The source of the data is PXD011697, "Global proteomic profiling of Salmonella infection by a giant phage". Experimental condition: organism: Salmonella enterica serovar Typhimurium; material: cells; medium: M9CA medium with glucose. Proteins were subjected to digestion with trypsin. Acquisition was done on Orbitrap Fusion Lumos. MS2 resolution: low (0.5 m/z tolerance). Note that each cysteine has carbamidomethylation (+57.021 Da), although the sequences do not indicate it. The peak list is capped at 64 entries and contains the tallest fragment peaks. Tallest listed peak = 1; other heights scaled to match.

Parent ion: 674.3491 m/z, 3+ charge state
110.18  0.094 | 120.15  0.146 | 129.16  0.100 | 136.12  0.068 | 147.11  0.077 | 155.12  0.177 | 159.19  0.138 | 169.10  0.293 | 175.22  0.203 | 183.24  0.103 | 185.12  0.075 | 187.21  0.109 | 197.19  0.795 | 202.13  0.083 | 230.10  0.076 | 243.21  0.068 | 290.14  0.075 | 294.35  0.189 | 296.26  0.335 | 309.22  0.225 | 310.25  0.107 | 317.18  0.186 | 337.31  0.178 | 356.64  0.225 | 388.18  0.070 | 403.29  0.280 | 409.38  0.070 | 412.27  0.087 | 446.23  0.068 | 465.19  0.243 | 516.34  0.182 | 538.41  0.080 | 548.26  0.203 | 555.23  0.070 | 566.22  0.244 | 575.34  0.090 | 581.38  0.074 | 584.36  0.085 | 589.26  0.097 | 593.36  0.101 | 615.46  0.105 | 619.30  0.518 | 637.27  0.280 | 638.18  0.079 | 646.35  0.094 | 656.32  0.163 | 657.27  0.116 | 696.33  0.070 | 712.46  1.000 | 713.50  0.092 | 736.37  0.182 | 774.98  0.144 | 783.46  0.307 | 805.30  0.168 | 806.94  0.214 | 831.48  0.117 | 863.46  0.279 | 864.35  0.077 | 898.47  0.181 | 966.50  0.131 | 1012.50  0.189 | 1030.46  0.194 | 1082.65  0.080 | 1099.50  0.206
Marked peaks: 175.22 y1 +R, 290.14 y2 +D, 403.29 y3 +L, 202.13 y3(2+), 516.34 y4 +L, 615.46 y5 +V, 712.46 y6 +P, 783.46 y7 +A, 898.47 y8 +D, 1012.50 y9 +N, 1099.50 y10 +S, 465.19 b3 +[Delta:H(2)C(2)]-YFQ, 566.22 b4 +T, 637.27 b5 +A, 736.37 b6 +V, 548.26 b4-H2O, 619.30 b5-H2O, 805.30 b7-H2O, 646.35 b12-H2O(2+), 309.22 a2, 120.15 Imm-F, 136.12 Imm-Y, 638.18 b5 M+1, 713.50 y6 M+1
Putative IDs: {"[Delta:H(2)C(2)]-YFQTAVSVSNDAPVLLDR": "85%"}
Mods: an acetaldehyde adduct on the N-terminus
Calculated mass: 2020.0266 Da
Mass error: -0.5 ppm
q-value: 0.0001
Neutral mass: 2020.025 Da
Residues the ladder does not order: Y1-Q3, S7-V8